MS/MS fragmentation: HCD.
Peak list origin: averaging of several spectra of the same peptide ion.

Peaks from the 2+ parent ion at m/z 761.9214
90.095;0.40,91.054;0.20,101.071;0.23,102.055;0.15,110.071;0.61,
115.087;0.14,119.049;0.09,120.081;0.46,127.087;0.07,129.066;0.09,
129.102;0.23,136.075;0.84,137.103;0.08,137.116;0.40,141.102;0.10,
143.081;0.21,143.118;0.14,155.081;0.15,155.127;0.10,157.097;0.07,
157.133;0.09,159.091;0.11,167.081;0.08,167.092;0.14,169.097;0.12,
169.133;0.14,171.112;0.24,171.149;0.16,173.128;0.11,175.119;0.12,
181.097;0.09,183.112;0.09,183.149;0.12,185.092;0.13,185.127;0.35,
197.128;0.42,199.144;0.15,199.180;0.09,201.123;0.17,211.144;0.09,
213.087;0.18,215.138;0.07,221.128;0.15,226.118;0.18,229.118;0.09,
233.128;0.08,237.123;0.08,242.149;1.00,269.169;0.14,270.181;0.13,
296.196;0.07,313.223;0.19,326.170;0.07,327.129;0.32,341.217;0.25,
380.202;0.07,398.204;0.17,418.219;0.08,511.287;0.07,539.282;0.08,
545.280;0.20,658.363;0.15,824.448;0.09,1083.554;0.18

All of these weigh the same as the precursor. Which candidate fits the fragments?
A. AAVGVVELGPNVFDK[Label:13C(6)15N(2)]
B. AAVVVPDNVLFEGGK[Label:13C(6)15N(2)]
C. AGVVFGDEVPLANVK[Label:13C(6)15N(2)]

Final answer: B, AAVVVPDNVLFEGGK[Label:13C(6)15N(2)]. Matched b and y ion counts: 3 for A, 8 for B and 2 for C.

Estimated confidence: high, 99%
Explained peaks: 155.127 [y1] | 269.169 [y3] | 545.280 [y5] | 658.363 [y6] | 1083.554 [y10] | 143.081 [b2] | 242.149 [b3] | 341.217 [b4] | 137.116 [y1-H2O] | 380.202 [y4-H2O] | 115.087 [a2] | 313.223 [a4] | 270.181 [int AVV] | 296.196 [int VVP] | 327.129 [int PDN] | 539.282 [int PDNVL] | 102.055 [imm(E)] | 120.081 [imm(F)]